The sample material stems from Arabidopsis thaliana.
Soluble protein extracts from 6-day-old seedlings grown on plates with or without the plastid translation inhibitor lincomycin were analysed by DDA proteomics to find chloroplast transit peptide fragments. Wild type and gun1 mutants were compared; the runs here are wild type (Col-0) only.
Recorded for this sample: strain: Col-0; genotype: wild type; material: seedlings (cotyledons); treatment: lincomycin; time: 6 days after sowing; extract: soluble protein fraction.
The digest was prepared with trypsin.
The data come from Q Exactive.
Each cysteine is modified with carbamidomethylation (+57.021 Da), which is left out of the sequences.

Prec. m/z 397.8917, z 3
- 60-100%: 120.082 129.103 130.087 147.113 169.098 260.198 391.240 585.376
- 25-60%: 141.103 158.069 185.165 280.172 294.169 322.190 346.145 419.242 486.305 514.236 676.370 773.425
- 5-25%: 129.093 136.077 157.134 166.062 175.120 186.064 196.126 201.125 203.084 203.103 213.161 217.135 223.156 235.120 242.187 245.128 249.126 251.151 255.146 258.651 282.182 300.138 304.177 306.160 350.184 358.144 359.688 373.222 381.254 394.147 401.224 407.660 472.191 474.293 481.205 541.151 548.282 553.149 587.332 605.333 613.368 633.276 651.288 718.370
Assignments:
  147.113 y1
  129.103 y1-H2O
  260.198 y2
  130.087 y1-NH3
  169.098 b2
  294.169 b6++
  419.242 b4
  514.236 int. PAMVD
  141.103 a2
  773.425 y7
  322.190 int. AIH
  346.145 int. MVD
  676.370 y6
  242.187 y2-H2O
  300.138 int. PAM
  718.370 b7
  605.333 y5
  258.651 b5++
  282.182 b3
  587.332 b6
  359.688 b7++
  474.293 y4
Candidate peptides:
#1 PAIHPAMVDLK: 99%
PTMs: none
Molecular formula: C54H90N14O14S
Monoisotopic mass: 1190.6482 Da
Error: +4.3 ppm
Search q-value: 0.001
Measured neutral mass: 1190.653 Da
Stretches of unproven order: P1-A2, V8-D9